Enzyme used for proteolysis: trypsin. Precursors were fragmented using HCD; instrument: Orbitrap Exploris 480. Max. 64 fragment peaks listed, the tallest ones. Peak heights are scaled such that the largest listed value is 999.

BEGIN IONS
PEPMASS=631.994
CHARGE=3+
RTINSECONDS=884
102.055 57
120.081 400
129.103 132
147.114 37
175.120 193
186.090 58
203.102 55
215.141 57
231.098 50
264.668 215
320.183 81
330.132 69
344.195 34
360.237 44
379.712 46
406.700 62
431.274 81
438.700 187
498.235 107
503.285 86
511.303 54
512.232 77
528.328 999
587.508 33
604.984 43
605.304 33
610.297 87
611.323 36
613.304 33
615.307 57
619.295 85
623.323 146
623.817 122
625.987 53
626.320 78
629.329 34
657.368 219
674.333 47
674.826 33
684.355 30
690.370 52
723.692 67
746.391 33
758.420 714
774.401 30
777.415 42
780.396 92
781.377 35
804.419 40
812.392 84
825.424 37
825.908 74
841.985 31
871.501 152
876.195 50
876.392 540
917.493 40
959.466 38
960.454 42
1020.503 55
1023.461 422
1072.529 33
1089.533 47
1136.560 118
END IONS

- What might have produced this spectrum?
  M[+15.9949]IRQESDFLTEPAGKR
Posterior probability: 0.99

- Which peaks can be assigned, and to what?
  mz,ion
175.120,y1
360.237,y3
431.274,y4
528.328,y5
264.668,y5++
657.368,y6
758.420,y7
379.712,y7++
871.501,y8
674.333,b5
876.392,b7
438.700,b7++
1023.461,b8
512.232,b8++
619.295,b10++
511.303,y5-NH3
320.183,y6-H2O++
812.392,b7-CH4SO
959.466,b8-CH4SO
610.297,b10-H2O++
625.987,precursor-H2O+++
626.320,precursor-NH3+++
203.102,int TE-CO
215.141,int LT
231.098,int TE
102.055,imm E
120.081,imm F

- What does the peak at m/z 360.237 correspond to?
  Peak m/z 360.237 -> y3: the last 3 residues (GKR), charge 1+.

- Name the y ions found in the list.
  y1, y3, y4, y5, y6, y7 and y8.

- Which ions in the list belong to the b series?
  b5, b7, b8 and b10.